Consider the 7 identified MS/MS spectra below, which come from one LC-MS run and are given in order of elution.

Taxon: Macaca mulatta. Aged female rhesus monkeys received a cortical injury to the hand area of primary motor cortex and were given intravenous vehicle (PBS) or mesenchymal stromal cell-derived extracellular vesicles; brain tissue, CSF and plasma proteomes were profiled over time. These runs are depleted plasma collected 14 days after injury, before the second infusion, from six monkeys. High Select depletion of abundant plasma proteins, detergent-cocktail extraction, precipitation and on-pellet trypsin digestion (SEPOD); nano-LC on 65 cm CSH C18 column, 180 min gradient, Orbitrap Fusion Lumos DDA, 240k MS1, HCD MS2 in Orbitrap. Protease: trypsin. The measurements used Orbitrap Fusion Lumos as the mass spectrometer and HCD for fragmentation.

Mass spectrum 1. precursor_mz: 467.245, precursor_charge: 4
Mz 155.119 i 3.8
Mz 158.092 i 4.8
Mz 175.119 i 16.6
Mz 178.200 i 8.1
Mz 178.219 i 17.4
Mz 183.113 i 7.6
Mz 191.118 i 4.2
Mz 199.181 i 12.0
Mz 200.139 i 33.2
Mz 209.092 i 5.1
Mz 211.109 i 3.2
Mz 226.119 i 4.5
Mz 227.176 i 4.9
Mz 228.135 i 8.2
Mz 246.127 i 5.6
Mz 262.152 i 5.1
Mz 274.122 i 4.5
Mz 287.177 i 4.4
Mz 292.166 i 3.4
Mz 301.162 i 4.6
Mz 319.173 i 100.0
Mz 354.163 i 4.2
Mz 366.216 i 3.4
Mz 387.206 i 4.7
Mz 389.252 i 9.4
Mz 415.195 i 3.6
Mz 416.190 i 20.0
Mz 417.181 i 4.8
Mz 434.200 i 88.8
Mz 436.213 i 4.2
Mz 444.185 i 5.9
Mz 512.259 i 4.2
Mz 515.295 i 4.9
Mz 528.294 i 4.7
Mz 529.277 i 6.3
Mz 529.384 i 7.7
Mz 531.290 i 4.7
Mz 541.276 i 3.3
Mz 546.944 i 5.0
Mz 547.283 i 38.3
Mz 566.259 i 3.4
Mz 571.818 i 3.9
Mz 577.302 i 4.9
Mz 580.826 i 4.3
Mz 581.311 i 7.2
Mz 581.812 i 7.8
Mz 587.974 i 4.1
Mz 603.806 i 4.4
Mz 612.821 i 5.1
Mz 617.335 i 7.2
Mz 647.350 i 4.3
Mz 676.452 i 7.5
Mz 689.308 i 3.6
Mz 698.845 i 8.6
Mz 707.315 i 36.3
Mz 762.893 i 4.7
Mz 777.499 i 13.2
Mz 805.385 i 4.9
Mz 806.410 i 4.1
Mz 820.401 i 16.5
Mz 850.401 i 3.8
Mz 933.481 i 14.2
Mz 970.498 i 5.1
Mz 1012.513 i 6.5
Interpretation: NLNKGDYKLLC[+57.0215]LDGSR, 0.99
Calculated mass: 1864.9465 Da | Intensity explained: 72% | Order taken from the database: N1-L2, G5-D6
Interpreted peaks: 175.119 y1 | 262.152 y2 | 319.173 y3 | 434.200 y4 | 547.283 y5 | 707.315 y6 | 354.163 y6²⁺ | 820.401 y7 | 531.290 y9²⁺ | 612.821 y10²⁺ | 698.845 y12²⁺ | 762.893 y13²⁺ | 546.944 y14³⁺ | 228.135 b2 | 805.385 b7 | 933.481 b8 | 158.092 y1-NH3 | 301.162 y3-H2O | 416.190 y4-H2O | 209.092 y4-NH3²⁺ | 529.277 y5-H2O | 689.308 y6-H2O | 211.109 b2-NH3 | 571.818 b10-NH3²⁺ | 200.139 a2 | 199.181 int(LL-CO) | 227.176 int(LL) | 246.127 int(LC[+57.0215]-CO) | 274.122 int(LC[+57.0215]) | 292.166 int(YK) | 387.206 int(LLC[+57.0215]) | 415.195 int(NKGD)

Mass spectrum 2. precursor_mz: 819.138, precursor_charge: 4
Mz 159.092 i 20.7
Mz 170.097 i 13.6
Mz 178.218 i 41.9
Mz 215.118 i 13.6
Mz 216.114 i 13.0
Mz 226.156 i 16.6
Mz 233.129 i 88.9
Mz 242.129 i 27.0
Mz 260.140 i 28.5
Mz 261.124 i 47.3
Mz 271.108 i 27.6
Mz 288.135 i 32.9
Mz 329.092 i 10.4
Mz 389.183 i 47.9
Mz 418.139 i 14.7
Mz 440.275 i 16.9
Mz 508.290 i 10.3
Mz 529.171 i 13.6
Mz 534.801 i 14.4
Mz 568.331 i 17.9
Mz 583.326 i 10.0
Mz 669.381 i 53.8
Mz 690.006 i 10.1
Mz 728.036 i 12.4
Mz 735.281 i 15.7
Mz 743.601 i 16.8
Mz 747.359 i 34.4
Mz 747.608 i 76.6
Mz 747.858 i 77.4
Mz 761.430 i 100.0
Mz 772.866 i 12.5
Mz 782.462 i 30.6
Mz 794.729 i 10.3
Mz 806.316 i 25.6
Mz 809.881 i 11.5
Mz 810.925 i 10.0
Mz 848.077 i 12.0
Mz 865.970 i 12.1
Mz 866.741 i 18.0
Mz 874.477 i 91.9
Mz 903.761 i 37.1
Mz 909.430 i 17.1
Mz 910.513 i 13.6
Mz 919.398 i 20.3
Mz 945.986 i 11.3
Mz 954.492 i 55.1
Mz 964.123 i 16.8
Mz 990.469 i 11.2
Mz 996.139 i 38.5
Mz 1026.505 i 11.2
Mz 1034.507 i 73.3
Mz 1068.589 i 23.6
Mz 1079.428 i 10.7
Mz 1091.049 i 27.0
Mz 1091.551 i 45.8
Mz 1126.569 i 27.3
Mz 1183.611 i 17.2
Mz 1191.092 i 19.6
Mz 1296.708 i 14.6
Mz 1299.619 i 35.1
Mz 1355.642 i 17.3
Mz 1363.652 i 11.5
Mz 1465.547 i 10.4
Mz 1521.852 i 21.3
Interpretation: WTPYQGC[+57.0215]EALC[+57.0215]C[+57.0215]PEPKLDSAQITQHRK, 0.99
Calculated mass: 3272.5165 Da | Intensity explained: 76% | Order taken from the database: W1-T2, P3-Y4, G6-C7, P13-E14, P15-K16, S19-A20, H25-K27
Interpreted peaks: 440.275 y3 | 568.331 y4 | 669.381 y5 | 782.462 y6 | 910.513 y7 | 1068.589 y9 | 534.801 y9²⁺ | 1183.611 y10 | 1296.708 y11 | 1521.852 y13 | 761.430 y13²⁺ | 874.477 y15²⁺ | 583.326 y15³⁺ | 954.492 y16²⁺ | 1034.507 y17²⁺ | 690.006 y17³⁺ | 1091.049 y18²⁺ | 1126.569 y19²⁺ | 1191.092 y20²⁺ | 1299.619 y22²⁺ | 866.741 y22³⁺ | 1363.652 y23²⁺ | 909.430 y23³⁺ | 996.139 y25³⁺ | 747.359 y25⁴⁺ | 288.135 b2 | 865.970 y15-NH3²⁺ | 945.986 y16-NH3²⁺ | 260.140 a2 | 226.156 int(PK) | 233.129 int(PY-CO) | 261.124 int(PY) | 389.183 int(PYQ) | 418.139 int(GC[+57.0215]EA) | 735.281 int(PYQGC[+57.0215]E) | 159.092 imm(W) | 747.608 y25⁴⁺+i | 747.858 y25⁴⁺+2i | 1091.551 y18²⁺+i

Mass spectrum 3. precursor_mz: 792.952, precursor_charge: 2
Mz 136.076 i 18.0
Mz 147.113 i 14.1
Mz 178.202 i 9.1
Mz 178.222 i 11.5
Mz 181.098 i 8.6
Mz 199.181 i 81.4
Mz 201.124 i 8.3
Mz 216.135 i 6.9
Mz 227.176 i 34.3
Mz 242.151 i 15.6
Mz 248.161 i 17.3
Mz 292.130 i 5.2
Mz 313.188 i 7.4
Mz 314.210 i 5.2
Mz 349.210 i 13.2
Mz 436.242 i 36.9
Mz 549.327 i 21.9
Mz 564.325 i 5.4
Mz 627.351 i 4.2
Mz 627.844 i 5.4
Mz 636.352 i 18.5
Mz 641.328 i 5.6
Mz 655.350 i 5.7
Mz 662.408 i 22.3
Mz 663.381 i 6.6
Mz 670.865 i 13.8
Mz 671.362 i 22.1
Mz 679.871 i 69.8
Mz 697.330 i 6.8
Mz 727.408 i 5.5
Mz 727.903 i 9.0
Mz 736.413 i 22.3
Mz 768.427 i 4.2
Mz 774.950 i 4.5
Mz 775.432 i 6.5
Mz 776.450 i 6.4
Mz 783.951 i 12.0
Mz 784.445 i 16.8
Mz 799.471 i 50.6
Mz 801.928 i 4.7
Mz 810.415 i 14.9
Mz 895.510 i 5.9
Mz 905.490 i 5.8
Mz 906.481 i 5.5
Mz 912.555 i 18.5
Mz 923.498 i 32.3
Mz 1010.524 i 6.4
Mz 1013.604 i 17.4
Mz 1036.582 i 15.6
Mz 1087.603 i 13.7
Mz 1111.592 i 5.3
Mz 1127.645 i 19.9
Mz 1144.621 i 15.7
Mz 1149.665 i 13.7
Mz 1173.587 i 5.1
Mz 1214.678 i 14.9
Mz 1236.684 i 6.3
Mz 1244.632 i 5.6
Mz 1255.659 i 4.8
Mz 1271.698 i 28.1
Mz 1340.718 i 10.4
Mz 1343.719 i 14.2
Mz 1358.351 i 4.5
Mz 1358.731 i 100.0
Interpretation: LLGSSNLPALASQSVK, 0.85 or LLSGSNLPALASQSVK, 0.05
Calculated mass: 1583.8883 Da | Intensity explained: 46% | Source protein: Leishmanolysin-like peptidase (CIROP, A0A5F7ZUZ8) | Order taken from the database: G3-S4, L7-V15
Interpreted peaks (top candidate): 147.113 y1 | 1013.604 y10 | 1127.645 y11 | 564.325 y11²⁺ | 1214.678 y12 | 1358.731 y14 | 679.871 y14²⁺ | 736.413 y15²⁺ | 227.176 b2 | 1340.718 y14-H2O | 670.865 y14-H2O²⁺ | 671.362 y14-NH3²⁺ | 727.408 y15-H2O²⁺ | 727.903 y15-NH3²⁺ | 199.181 a2 | 783.951 p-H2O²⁺ | 784.445 p-NH3²⁺

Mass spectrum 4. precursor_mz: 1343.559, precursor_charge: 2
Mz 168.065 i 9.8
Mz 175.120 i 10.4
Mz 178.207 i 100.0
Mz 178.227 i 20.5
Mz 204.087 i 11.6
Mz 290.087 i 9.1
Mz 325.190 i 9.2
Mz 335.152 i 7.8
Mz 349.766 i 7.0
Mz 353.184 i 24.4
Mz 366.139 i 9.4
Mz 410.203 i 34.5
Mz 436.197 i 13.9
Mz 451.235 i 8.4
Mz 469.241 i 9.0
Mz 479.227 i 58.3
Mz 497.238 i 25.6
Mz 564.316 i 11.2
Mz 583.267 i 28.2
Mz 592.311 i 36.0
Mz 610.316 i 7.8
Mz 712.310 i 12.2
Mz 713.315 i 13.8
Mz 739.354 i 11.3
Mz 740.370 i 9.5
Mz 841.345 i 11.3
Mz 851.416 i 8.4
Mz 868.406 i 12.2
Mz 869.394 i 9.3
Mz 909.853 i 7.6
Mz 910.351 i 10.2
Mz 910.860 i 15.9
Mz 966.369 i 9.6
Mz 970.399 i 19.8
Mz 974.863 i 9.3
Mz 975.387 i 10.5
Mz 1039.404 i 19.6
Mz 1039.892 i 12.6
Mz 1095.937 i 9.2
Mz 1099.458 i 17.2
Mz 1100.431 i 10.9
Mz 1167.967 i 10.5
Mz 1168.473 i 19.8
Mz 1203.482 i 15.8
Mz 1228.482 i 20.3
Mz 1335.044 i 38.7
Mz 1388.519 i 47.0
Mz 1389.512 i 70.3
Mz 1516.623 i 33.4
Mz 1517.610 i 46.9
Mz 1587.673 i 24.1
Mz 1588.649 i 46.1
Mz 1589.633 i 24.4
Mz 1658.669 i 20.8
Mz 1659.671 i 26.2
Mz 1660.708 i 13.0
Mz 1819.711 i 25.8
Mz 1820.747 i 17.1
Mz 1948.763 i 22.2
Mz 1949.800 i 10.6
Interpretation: [-17.0265]-QLGAGSIEEC[+57.0215]AAKC[+57.0215]EEEEEFTC[+57.0215]R, 0.99
Calculated mass: 2685.0993 Da | Intensity explained: 57% | Source protein: Plasminogen (PLG, P12545) | Order taken from the database: Q1-A4
Interpreted peaks: 175.120 y1 | 335.152 y2 | 436.197 y3 | 583.267 y4 | 712.310 y5 | 841.345 y6 | 970.399 y7 | 1228.482 y9 | 1388.519 y10 | 1516.623 y11 | 1658.669 y13 | 909.853 y14²⁺ | 353.184 b4 | 410.203 b5 | 497.238 b6 | 610.316 b7 | 739.354 b8 | 868.406 b9 | 1099.458 b11 | 1587.673 b15 | 479.227 b6-H2O | 592.311 b7-H2O | 1167.967 b21-NH3²⁺ | 325.190 a4 | 469.241 a6 | 1335.044 p-NH3²⁺ | 910.351 y14²⁺+i | 910.860 y14²⁺+2i | 1168.473 b21-NH3²⁺+i | 1389.512 y10+i | 1659.671 y13+i

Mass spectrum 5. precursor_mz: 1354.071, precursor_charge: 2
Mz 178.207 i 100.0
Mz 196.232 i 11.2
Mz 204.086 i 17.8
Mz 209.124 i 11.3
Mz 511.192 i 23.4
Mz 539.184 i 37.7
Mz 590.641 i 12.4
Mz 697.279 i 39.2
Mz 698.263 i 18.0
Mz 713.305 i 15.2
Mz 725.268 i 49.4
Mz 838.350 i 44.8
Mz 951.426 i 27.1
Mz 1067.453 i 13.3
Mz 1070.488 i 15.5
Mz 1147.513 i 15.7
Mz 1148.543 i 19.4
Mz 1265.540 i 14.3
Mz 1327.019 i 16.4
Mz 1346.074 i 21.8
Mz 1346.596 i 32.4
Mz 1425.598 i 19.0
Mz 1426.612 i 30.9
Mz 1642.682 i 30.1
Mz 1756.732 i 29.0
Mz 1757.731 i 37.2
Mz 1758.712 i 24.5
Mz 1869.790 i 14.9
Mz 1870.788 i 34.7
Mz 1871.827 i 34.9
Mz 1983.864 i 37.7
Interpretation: GNDDHWIIDTDYDTYAVQYSC[+57.0215]R, 0.90
Calculated mass: 2706.1293 Da | Intensity explained: 41% | Order taken from the database: G1-H5, D9-D11, Y12-D13, T14-V17, Q18-R22
Interpreted peaks: 713.305 y5 | 1147.513 y9 | 1425.598 y11 | 1756.732 y14 | 1869.790 y15 | 539.184 b5 | 725.268 b6 | 838.350 b7 | 951.426 b8 | 511.192 a5 | 1426.612 y11+i | 1757.731 y14+i

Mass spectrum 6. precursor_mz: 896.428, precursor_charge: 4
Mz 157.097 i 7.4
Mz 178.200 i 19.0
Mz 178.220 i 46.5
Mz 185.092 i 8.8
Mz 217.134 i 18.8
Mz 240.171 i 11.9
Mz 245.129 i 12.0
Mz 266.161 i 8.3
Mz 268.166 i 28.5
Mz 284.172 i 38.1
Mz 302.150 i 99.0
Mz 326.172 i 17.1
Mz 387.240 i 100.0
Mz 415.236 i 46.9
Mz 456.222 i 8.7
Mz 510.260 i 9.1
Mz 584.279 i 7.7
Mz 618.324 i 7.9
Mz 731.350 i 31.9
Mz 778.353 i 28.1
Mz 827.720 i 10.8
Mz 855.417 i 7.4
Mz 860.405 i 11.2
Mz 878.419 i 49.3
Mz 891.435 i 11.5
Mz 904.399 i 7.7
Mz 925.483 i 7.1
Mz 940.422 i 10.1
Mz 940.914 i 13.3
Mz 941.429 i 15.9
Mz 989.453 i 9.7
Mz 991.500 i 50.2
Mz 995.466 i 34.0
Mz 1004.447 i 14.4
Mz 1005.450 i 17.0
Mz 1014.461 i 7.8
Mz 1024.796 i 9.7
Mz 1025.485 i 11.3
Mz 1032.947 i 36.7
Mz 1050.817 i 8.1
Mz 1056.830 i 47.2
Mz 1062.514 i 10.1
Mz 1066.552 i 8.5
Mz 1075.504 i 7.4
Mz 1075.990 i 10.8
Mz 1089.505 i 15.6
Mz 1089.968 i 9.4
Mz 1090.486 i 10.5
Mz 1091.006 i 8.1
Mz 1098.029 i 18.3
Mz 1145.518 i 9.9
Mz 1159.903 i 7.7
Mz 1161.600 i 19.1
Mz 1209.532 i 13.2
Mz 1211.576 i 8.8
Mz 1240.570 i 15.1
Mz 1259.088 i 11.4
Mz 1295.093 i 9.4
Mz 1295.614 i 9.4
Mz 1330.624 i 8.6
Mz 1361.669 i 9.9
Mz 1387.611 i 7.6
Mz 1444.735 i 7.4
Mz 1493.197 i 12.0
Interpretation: FPGIPSPLDAAVEC[+57.0215]HRGEC[+57.0215]QAEGILFFQGDHK, 0.90
Calculated mass: 3581.6820 Da | Intensity explained: 59% | Order taken from the database: F1-P2, P5-S6, P7-L8, D9-A11, E13-Q20, A21-E22, G23-I24, G29-D30, H31-K32
Interpreted peaks: 284.172 y2 | 456.222 y4 | 584.279 y5 | 731.350 y6 | 878.419 y7 | 991.500 y8 | 1161.600 y10 | 1361.669 y12 | 1209.532 y20²⁺ | 1259.088 y21²⁺ | 1387.611 y24²⁺ | 995.466 y26³⁺ | 1056.830 y28³⁺ | 245.129 b2 | 302.150 b3 | 415.236 b4 | 1066.552 b11 | 266.161 y2-H2O | 860.405 y7-H2O | 217.134 a2 | 387.240 a4 | 157.097 int(PS-CO) | 185.092 int(PS) | 268.166 int(PGI) | 326.172 int(PLD) | 510.260 int(PSPLD)

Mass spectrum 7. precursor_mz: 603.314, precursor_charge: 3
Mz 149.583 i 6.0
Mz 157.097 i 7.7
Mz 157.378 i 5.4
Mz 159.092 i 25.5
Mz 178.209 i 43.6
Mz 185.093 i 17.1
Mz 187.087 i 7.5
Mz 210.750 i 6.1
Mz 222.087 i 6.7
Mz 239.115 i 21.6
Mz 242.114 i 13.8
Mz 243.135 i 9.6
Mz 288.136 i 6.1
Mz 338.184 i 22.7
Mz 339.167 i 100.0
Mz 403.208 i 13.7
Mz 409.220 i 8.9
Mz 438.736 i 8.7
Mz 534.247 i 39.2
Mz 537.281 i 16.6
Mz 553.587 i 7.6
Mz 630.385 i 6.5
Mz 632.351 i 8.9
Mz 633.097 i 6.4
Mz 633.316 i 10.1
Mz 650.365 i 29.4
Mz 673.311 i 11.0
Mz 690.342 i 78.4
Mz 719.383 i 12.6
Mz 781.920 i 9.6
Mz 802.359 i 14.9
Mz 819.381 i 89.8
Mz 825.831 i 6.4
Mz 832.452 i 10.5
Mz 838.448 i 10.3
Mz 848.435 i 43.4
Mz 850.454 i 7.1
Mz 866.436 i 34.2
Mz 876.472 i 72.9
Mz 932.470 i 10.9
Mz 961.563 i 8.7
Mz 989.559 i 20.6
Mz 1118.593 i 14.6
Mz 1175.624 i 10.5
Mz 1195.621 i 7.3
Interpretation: VSRFVTWIEGVMRNN, 0.99
Calculated mass: 1806.9199 Da | Intensity explained: 50% | Source protein: Plasminogen (PLG, P12545) | Order taken from the database: V1-W7, R13-N14
Interpreted peaks: 403.208 y3 | 534.247 y4 | 633.316 y5 | 690.342 y6 | 819.381 y7 | 932.470 y8 | 876.472 b7 | 438.736 b7²⁺ | 989.559 b8 | 1118.593 b9 | 1175.624 b10 | 838.448 b14²⁺ | 673.311 y6-NH3 | 802.359 y7-NH3 | 961.563 a8 | 157.097 int(GV) | 243.135 int(IE) | 288.136 int(TW) | 159.092 imm(W)